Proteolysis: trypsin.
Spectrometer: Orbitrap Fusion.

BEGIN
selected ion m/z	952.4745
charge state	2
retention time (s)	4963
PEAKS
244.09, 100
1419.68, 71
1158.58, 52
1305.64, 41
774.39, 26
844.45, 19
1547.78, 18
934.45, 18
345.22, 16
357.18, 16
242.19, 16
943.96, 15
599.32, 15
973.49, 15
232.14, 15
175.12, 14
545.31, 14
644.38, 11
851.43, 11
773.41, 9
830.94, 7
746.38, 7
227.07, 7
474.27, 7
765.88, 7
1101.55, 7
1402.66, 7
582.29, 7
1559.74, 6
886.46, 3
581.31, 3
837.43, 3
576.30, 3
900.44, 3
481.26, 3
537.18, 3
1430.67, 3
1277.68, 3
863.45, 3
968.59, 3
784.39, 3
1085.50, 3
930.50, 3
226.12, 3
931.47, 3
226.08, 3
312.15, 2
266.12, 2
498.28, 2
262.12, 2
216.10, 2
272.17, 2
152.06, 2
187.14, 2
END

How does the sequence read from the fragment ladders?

Converting the precursor at m/z 952.4745 (2+) to neutral mass gives 1902.934 Da.

y ions read from the C-terminal end; the starting point is water plus a proton (19.018):
y1 175.12: +156.10 = R
y2 232.14: +57.02 = G
y3 345.22: +113.08 = L/I
y4 474.27: +129.05 = E
y5 545.31: +71.04 = A
y6 644.38: +99.07 = V
y7 773.41: +129.03 = E
y8 844.45: +71.04 = A
y9 973.49: +129.04 = E
y10 1101.55: +128.06 = Q
y11 1158.58: +57.03 = G
y12 1305.64: +147.06 = F
y13 1419.68: +114.04 = N
y14 1547.78: +128.10 = K
Mass difference, last y ion to MH+: 356.16 = an unread stretch

b ladder as read from the N-terminus, with a proton (1.007) as the base:
b2 244.09: +243.08 = perhaps D + Q, or E + N, or G + W (order unknown)
b3 357.18: +113.09 = L/I
b5 599.32: +242.14 = perhaps E + L/I, or K + N (order unknown)
b6 746.38: +147.06 = F
b8 931.47: +185.09 = perhaps A + N, or G + Q (order unknown)
b? 1559.74: +628.27 = an unread stretch
How far from the last b ion to MH+ minus water? 326.19 = an unread stretch

Combined: [243.08]LKNFGQEAEVAELGR. These steps give only the mass of each gap. L is written for L/I.

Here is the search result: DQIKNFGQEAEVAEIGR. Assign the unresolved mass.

DQ accounts for the 243.08 gap (calc. 243.086).
Its calculated mass is 1902.944 Da, and the precursor gives 1902.934.

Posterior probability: 0.99
Fragment assignments: 244.09 is b2; 1419.68 is y13; 1158.58 is y11; 1305.64 is y12; 774.39 is y14²⁺; 844.45 is y8; 1547.78 is y14; 345.22 is y3; 357.18 is b3; 242.19 is internal IK; 943.96 is precursor-NH3²⁺; 599.32 is b5; 973.49 is y9; 232.14 is y2; 175.12 is y1; 545.31 is y5; 644.38 is y6; 773.41 is y7; 830.94 is y15²⁺; 746.38 is b6; 227.07 is b2-NH3; 474.27 is y4; 765.88 is y14-NH3²⁺; 1101.55 is y10; 1402.66 is y13-NH3; 582.29 is b5-NH3; 1559.74 is b14; 886.46 is y16-NH3²⁺; 581.31 is b5-H2O; 931.47 is b8; 226.08 is b2-H2O; 262.12 is internal NF; 216.10 is a2